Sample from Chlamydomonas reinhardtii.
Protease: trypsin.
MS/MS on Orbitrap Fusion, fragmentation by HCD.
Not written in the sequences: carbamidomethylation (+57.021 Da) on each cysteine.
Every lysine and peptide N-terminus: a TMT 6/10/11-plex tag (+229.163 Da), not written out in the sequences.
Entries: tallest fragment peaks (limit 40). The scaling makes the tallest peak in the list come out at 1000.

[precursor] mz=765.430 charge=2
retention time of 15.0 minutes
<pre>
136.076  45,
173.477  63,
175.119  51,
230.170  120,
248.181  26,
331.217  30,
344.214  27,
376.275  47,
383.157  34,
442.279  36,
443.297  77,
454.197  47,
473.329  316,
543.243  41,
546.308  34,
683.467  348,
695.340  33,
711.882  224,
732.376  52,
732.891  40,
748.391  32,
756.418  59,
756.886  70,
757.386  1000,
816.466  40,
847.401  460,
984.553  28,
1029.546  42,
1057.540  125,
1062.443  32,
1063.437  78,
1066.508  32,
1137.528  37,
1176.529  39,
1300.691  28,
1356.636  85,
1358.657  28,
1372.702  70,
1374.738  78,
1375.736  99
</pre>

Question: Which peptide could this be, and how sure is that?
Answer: TSGAGEDPLPK
Confidence: 0.99
Also possible: none

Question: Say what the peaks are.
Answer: cleaved tag at 230.170, b1 at 331.217, y1 at 376.275, y2 at 473.329, b4 at 546.308, y4 at 683.467, b6 at 732.376, prec-18^2 at 756.418, b7 at 847.401, y7 at 984.553, a9 at 1029.546, b9 at 1057.540

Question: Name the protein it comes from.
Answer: WW domain-containing protein (CHLRE_10g421950v5, A0A2K3D995), residues 12 to 22.

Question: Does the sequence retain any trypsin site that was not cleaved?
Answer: Zero.